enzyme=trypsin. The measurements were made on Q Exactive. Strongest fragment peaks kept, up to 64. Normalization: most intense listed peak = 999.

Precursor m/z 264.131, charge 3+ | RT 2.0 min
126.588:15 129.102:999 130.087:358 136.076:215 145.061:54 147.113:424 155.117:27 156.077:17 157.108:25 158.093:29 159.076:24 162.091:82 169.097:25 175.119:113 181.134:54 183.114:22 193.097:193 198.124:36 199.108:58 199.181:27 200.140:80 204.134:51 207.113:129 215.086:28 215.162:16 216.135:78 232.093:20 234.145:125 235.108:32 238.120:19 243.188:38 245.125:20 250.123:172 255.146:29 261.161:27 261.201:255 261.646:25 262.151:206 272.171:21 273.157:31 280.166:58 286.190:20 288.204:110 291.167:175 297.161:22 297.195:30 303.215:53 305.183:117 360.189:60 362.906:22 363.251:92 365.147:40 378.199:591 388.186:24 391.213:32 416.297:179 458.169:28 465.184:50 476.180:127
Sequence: KAPEDCK (0.95)
Mods: none
Formula: C32H55N9O12S
Calculated mass: 789.3691 Da
Share of listed intensity explained: 38%
Observed mass: 789.371 Da
Peak assignments: {"y1": 147.113, "y2": 250.123, "y3": 365.147, "b2": 200.140, "b3": 297.195, "y1-H2O": 129.102, "y1-NH3": 130.087, "y4-H2O": 476.180, "b2-NH3": 183.114, "b3-NH3": 280.166}